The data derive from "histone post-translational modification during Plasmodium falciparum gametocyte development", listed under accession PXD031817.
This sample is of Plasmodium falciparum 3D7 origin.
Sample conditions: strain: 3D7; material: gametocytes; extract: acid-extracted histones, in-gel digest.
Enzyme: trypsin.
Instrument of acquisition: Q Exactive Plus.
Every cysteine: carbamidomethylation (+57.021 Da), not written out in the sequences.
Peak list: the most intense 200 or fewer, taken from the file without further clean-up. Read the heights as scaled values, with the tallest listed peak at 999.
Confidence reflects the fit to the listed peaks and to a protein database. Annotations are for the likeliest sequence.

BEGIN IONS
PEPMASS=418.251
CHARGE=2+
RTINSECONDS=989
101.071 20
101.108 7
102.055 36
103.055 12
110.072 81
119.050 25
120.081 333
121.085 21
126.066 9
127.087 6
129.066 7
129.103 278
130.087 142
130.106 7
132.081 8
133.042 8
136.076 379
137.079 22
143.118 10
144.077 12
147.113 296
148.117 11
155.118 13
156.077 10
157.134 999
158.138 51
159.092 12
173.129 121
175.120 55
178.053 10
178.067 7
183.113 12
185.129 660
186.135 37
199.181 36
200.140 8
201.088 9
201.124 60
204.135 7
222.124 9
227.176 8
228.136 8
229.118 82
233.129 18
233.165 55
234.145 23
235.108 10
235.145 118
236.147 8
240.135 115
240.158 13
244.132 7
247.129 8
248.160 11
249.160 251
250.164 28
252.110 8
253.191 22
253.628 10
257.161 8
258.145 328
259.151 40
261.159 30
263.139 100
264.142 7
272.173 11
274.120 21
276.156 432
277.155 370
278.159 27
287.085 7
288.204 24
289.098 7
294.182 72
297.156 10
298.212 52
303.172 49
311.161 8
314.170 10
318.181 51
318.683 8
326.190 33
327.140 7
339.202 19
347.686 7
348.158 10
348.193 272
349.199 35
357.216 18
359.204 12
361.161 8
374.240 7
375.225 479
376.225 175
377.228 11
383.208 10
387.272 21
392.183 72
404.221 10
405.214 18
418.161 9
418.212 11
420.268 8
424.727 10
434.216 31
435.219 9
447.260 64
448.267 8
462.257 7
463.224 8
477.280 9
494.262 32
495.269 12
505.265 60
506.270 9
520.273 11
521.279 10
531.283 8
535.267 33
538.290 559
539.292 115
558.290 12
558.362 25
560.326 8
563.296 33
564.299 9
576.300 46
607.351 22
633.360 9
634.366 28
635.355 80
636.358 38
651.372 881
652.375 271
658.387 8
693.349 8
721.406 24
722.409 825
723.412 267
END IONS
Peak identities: y_1 (147.113), y_2 (276.156), y_3 (375.225), y_4 (538.290), y_5 (651.372), y_5++ (326.190), y_6 (722.409), b_2 (185.129), b_3 (298.212), y_1-H2O (129.103), y_1-NH3 (130.087), y_2-H2O (258.145), y_3-H2O (357.216), y_4-H2O (520.273), y_5-H2O (633.360), a_2 (157.134), internal VE-CO (201.124), internal VE (229.118), internal YV-CO (235.145), internal LY-CO (249.160), internal YV (263.139), internal LY (277.155), internal ALY (348.193), internal LYV (376.225), internal YVE (392.183), internal ALYV (447.260), internal LYVE (505.265), K immonium (101.108), E immonium (102.055), Y immonium (136.076), y_1-H2O isotope (130.106), Y immonium isotope (137.079), y_1 isotope (148.117), a_2 isotope (158.138), internal YV-CO isotope (236.147), internal LY-CO isotope (250.164), y_2-H2O isotope (259.151), internal YV isotope (264.142), internal LY isotope (278.159), internal ALY isotope (349.199), internal LYV isotope (377.228), internal ALYV isotope (448.267), internal LYVE isotope (506.270), y_4 isotope (539.292), y_5 isotope (652.375), y_6 isotope (723.412)
Possible identities:
1) LALYVEK (prob. 99%)
Mods: none | Calculated monoisotopic mass: 834.4851 Da | Intensity explained: 80% | From protein: 60S ribosomal protein L5, putative (PF3D7_1424100, Q8ILL3) | Protein positions: 286-292 | Measured neutral mass: 834.487 Da